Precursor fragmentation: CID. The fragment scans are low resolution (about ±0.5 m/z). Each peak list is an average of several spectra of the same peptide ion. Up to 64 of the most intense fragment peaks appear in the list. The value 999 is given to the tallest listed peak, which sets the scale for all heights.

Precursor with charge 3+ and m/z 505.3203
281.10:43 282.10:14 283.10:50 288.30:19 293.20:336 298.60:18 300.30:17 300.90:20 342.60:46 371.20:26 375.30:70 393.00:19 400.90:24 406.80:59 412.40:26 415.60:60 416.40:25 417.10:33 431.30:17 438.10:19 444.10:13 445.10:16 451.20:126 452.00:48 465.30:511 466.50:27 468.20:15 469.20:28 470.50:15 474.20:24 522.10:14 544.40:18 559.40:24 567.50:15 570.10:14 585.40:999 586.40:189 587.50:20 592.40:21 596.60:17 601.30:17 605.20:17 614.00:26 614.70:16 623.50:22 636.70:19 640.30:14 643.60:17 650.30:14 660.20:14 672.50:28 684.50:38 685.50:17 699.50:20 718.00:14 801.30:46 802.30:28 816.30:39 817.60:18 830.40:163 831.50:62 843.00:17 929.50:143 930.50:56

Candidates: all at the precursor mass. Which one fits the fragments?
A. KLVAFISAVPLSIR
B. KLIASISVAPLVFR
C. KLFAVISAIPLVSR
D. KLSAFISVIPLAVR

The answer is A, KLVAFISAVPLSIR. Counting the matched b and y ions gives 18 for A, 7 for B, 9 for C and 3 for D.

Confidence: 0.99
Ion assignments:
- 585.40: y5
- 465.30: b9^2+
- 293.20: y5^2+
- 586.40: y5 isotope
- 830.40: b8
- 929.50: b9
- 375.30: y3
- 831.50: b8 isotope
- 406.80: b8-H2O^2+
- 930.50: b9 isotope
- 684.50: y6
- 672.50: b6
- 412.40: b4
- 614.00: b12^2+
- 559.40: b5
- 685.50: y6 isotope